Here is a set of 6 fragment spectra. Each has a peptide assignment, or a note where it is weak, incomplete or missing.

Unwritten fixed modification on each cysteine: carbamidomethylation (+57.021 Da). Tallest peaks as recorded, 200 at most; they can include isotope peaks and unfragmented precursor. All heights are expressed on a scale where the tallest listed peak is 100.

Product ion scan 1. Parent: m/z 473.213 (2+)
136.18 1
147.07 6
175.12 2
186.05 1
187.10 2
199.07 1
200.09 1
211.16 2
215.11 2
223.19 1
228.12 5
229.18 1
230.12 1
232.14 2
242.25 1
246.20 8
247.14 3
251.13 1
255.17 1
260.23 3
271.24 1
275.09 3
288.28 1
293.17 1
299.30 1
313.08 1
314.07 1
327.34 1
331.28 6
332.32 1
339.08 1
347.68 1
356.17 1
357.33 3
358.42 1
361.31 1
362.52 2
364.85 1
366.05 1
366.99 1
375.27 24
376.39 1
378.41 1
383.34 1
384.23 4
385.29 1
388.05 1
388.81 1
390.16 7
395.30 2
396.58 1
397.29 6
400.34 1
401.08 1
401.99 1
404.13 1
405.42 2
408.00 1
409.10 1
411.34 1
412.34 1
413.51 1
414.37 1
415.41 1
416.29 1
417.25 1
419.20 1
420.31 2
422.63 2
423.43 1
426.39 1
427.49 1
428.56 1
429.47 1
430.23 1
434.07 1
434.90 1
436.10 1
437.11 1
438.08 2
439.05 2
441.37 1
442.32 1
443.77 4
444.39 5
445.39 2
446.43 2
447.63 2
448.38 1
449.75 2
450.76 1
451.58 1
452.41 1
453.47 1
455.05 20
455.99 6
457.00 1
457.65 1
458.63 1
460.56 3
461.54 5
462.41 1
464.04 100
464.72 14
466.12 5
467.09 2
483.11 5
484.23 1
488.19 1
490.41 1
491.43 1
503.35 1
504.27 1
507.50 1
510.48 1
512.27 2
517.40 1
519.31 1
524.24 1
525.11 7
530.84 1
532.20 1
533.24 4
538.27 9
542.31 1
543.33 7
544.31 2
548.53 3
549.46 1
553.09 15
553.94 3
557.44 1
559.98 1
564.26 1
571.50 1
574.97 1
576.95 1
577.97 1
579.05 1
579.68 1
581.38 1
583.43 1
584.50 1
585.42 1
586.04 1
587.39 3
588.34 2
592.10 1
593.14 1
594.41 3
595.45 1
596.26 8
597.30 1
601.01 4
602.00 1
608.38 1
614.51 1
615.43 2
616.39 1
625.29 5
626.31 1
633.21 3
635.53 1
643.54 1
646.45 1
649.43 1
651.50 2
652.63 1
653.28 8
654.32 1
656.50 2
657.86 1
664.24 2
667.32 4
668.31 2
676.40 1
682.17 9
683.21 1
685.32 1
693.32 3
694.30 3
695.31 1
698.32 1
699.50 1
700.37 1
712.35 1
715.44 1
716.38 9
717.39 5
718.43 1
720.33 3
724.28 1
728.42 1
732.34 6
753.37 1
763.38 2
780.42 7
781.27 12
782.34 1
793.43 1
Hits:
#1 EYDYEVK 80%
Explained peaks: 147.07 -> y(1), 228.12 -> y(2)-H2O, 246.20 -> y(2), 275.09 -> b(2)-H2O, 375.27 -> y(3), 376.39 -> y(3) isotope, 390.16 -> b(3)-H2O, 464.04 -> prec-H2O 2+, 538.27 -> y(4), 553.09 -> b(4)-H2O, 553.94 -> b(4)-H2O isotope, 653.28 -> y(5), 654.32 -> y(5) isotope, 682.17 -> b(5)-H2O, 683.21 -> b(5)-H2O isotope, 781.27 -> b(6)-H2O, 782.34 -> b(6)-H2O isotope

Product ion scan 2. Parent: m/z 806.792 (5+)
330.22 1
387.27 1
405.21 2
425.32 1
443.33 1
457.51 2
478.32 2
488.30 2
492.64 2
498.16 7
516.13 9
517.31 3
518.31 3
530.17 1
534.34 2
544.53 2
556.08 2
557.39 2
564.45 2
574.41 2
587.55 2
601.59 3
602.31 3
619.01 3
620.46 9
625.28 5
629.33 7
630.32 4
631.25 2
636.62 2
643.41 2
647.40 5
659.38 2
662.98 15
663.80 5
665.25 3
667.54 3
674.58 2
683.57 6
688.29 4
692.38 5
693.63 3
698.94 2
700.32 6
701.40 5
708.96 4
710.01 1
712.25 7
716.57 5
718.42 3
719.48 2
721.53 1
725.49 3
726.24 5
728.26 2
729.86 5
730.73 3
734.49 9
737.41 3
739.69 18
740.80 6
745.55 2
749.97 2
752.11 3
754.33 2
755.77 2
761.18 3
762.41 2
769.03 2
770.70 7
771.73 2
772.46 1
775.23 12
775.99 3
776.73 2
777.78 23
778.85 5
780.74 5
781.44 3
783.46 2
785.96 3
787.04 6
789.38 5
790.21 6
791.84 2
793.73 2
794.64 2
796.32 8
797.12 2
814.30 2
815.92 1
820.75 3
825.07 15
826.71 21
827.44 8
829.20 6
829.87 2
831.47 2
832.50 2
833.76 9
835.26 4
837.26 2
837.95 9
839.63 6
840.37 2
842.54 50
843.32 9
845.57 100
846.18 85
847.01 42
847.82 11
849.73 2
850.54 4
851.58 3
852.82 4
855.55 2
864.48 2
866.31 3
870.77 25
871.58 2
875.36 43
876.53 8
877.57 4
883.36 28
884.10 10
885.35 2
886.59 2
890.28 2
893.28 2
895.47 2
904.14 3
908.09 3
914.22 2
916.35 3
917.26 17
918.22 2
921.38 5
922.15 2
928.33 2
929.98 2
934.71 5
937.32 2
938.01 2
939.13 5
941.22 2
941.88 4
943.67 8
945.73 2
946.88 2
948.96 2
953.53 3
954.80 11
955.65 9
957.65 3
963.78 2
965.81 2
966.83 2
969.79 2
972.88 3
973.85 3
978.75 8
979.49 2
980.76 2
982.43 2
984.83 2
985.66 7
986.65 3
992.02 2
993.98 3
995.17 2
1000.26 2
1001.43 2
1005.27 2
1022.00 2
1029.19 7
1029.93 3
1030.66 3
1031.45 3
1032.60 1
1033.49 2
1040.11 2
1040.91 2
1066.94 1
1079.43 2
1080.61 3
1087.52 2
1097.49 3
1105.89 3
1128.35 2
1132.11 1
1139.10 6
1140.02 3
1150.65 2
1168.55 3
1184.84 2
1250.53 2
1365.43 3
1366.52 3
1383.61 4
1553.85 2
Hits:
#1 EMSWIADTYANTLGFNDINAHACITGKPITQGGIHGR 98%
Molecular formula: C175H269N51O55S2
Cleavages seen: 10 of 36
Explained peaks: 516.13 -> b(4)-H2O, 517.31 -> b(4)-H2O isotope, 534.34 -> b(4), 647.40 -> b(5), 718.42 -> b(6), 739.69 -> y(21) 3+, 777.78 -> y(22) 3+ or b(14) 2+, 826.71 -> y(23) 3+, 833.76 -> y(16) 2+, 845.57 -> y(24) 3+, 883.36 -> y(25) 3+, 954.80 -> y(27) 3+, 1097.49 -> b(9), 1168.55 -> b(10), 1383.61 -> b(12)

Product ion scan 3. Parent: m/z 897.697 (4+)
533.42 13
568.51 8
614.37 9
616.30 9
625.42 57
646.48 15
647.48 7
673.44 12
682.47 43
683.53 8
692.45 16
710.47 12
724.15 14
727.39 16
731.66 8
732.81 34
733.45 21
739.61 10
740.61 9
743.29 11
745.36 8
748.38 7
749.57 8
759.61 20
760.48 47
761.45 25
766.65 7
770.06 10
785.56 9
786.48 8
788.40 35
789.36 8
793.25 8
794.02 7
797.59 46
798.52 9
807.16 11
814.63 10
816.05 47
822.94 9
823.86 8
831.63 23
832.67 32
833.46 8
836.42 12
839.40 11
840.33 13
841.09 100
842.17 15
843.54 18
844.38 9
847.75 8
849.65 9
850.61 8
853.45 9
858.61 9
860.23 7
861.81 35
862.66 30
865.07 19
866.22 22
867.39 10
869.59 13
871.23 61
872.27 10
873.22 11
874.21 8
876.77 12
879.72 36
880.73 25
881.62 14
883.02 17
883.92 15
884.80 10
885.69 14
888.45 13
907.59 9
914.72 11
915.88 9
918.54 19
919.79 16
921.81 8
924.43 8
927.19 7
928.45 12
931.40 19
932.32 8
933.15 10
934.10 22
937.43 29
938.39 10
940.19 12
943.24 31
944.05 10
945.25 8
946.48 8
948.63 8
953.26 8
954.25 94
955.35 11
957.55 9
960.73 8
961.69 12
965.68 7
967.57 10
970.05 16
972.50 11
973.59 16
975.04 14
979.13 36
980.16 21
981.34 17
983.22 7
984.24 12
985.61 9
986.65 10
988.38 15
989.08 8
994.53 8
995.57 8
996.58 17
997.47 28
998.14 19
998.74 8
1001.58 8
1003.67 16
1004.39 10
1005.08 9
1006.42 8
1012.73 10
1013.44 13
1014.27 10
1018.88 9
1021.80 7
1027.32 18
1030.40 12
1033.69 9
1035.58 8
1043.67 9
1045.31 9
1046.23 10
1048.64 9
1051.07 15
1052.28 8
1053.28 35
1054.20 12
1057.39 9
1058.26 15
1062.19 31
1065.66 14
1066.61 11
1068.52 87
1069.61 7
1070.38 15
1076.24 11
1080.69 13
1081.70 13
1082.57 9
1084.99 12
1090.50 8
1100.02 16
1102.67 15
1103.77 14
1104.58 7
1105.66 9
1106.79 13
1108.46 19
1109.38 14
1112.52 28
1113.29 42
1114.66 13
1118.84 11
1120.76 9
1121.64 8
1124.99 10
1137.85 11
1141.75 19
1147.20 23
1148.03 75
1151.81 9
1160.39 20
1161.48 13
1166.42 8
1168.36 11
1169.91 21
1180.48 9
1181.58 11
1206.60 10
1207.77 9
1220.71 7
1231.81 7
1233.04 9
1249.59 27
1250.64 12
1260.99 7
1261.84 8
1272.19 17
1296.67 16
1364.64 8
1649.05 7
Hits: no confident match

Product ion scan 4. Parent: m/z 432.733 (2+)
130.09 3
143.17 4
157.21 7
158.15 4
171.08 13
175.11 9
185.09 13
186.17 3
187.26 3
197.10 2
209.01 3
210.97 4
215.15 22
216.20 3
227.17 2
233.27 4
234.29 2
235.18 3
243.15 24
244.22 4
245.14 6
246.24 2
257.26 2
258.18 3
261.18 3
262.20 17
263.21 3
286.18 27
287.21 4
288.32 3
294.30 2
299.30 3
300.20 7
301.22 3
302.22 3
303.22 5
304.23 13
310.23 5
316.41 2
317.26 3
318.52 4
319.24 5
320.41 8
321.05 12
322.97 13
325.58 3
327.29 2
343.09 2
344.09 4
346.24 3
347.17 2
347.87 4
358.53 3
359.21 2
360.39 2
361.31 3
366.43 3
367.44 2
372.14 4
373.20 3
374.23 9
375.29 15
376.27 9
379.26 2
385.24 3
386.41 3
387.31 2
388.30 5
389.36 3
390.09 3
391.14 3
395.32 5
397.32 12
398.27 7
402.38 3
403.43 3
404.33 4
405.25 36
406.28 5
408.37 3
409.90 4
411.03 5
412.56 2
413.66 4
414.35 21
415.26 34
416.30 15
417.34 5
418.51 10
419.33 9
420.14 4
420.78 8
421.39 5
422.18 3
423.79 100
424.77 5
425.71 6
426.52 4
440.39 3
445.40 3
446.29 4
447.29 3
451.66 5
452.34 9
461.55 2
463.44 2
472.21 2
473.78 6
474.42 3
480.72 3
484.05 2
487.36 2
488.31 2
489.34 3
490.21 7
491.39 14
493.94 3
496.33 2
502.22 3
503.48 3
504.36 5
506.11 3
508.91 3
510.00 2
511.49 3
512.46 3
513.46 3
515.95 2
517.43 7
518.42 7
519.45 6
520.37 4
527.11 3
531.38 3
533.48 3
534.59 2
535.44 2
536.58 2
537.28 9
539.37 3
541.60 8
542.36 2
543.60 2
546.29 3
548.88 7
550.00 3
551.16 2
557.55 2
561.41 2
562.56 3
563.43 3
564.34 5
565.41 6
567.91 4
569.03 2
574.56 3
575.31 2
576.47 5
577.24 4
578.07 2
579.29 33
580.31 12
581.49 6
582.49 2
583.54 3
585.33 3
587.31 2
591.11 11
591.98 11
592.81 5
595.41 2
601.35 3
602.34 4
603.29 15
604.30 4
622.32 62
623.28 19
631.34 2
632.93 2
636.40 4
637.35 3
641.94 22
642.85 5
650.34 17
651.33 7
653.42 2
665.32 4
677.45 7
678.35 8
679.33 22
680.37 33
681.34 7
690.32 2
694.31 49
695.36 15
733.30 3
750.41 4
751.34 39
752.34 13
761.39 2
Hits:
#1 LGDFGLSR 70%
Explained peaks: 171.08 -> b(2), 175.11 -> y(1), 262.20 -> y(2), 286.18 -> b(3), 375.29 -> y(3), 415.26 -> b(4)-H2O or y(4)-NH3, 423.79 -> prec-H2O 2+, 490.21 -> b(5), 579.29 -> y(5), 580.31 -> y(5) isotope, 603.29 -> b(6), 604.30 -> b(6) isotope, 690.32 -> b(7), 694.31 -> y(6), 695.36 -> y(6) isotope, 751.34 -> y(7), 752.34 -> y(7) isotope

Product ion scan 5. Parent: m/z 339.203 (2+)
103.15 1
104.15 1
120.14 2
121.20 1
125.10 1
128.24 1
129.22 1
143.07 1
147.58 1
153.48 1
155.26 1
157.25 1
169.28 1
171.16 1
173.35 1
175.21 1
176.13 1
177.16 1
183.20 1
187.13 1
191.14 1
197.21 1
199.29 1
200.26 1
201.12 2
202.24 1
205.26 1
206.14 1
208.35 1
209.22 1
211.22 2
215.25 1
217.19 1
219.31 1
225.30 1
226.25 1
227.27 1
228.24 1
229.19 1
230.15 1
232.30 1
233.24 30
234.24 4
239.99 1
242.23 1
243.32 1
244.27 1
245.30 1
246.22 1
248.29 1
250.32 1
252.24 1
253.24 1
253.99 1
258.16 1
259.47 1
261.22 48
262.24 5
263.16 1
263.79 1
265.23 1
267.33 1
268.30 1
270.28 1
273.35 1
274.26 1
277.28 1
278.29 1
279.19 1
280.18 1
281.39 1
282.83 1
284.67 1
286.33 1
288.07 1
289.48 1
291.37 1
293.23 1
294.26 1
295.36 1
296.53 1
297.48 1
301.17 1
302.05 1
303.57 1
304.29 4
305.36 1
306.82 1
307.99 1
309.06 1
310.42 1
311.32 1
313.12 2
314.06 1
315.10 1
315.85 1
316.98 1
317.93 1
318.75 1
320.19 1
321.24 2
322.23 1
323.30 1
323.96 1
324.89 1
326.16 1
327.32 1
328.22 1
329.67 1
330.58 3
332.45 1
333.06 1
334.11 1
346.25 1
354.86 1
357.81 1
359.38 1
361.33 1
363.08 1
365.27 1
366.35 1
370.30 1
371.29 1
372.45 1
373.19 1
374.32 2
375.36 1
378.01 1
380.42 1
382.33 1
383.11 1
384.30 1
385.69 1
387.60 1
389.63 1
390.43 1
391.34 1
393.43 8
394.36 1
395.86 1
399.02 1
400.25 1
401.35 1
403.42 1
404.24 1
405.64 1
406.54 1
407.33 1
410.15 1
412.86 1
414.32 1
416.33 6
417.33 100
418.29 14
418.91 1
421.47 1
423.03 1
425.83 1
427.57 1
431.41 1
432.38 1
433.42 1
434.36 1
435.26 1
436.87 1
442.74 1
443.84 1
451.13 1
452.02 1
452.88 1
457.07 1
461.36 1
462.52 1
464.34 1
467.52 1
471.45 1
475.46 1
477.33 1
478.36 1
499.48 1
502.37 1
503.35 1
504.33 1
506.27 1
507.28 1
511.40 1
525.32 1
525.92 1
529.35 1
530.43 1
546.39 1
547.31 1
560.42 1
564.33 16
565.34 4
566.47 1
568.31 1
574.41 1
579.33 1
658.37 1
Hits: unknown

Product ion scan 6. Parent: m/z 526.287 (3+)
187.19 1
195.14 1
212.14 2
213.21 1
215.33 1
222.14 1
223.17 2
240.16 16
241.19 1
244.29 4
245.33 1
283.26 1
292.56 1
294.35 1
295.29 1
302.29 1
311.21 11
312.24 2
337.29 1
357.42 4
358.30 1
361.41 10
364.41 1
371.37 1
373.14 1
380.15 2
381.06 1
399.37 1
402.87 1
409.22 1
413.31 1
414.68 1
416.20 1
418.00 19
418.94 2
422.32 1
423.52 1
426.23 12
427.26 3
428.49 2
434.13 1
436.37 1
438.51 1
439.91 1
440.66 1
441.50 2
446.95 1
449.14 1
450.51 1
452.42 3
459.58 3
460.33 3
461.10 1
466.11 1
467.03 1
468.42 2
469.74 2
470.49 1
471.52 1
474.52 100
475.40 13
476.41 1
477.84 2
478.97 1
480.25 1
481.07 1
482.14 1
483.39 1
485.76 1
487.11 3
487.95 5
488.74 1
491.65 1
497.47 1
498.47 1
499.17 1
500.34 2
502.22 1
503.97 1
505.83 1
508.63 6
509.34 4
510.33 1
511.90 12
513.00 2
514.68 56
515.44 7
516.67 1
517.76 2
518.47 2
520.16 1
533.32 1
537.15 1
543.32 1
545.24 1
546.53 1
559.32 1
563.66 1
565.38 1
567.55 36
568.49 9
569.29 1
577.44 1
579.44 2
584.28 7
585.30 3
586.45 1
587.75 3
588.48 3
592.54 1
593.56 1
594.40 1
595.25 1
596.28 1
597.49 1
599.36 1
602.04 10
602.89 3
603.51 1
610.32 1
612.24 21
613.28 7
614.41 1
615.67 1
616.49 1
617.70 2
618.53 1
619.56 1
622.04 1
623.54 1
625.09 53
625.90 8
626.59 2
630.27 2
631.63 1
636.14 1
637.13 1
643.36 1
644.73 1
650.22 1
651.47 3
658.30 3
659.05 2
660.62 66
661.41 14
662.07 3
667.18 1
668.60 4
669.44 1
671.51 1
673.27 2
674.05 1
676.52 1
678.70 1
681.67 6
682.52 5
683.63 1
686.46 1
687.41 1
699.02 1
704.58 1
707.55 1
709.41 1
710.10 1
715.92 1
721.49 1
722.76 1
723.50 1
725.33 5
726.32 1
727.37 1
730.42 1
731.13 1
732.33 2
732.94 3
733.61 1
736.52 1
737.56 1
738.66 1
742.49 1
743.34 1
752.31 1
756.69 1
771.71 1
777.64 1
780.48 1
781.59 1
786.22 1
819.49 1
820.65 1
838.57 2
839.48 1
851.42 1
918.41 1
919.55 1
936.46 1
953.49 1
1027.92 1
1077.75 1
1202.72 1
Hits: no reliable match

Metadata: Organism: Magallana gigas. Peptides were generated by digestion with trypsin. MS2 resolution: low (0.5 m/z tolerance).